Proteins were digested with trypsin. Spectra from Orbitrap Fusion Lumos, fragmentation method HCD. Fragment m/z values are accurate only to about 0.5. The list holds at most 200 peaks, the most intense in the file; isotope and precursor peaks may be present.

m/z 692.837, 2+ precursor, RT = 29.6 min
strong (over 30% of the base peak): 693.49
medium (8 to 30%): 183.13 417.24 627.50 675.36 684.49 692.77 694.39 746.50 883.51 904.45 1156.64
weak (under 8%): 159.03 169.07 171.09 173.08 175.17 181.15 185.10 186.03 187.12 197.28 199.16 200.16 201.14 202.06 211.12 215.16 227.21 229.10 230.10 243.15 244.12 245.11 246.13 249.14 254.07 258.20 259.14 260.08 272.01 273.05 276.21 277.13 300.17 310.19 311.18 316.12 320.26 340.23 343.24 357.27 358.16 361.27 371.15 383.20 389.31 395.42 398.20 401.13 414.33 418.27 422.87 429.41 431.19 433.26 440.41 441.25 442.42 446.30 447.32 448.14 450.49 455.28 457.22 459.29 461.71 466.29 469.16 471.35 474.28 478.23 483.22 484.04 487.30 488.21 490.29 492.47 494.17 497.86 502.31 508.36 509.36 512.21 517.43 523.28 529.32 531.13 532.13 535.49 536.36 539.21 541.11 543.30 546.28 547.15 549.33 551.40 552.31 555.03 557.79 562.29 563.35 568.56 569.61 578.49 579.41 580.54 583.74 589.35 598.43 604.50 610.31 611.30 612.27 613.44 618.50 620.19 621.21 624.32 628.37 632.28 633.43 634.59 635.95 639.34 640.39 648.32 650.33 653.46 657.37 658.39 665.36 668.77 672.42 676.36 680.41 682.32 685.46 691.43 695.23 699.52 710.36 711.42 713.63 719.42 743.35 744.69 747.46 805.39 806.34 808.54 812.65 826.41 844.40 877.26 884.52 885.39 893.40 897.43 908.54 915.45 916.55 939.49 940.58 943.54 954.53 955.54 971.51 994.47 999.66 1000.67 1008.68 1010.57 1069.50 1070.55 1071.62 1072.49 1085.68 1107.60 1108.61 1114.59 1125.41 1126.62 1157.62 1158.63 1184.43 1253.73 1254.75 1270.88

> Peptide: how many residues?
It has 12 residues.

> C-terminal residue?
The residue is lysine (K).

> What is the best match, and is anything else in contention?
MPSDAHATQWLK
Conf.: 0.99

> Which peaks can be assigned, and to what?
ion	m/z
a(2)+	201.14
b(2)-H2O+	211.12
b(2)+	229.10
b(3)+	316.12
b(4)+	431.19
y(3)+	446.30
a(5)+	474.28
b(5)+	502.31
y(11)++	627.50
b(6)+	639.34
y(5)+	675.36
b(7)+	710.36
y(6)+	746.50
y(6)+ isotope	747.46
y(7)+	883.51
y(7)+ isotope	884.52
b(9)+	939.49
b(9)+ isotope	940.58
y(8)+	954.53
y(10)+	1156.64
y(10)+ isotope	1157.62
y(11)+	1253.73
y(11)+ isotope	1254.75

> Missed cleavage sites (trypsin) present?
No site was missed.

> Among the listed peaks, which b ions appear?
b2, b3, b4, b5, b6, b7 and b9.

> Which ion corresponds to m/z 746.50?
At m/z 746.50: y(6)+, corresponding to the last 6 residues (ATQWLK), charge 1+.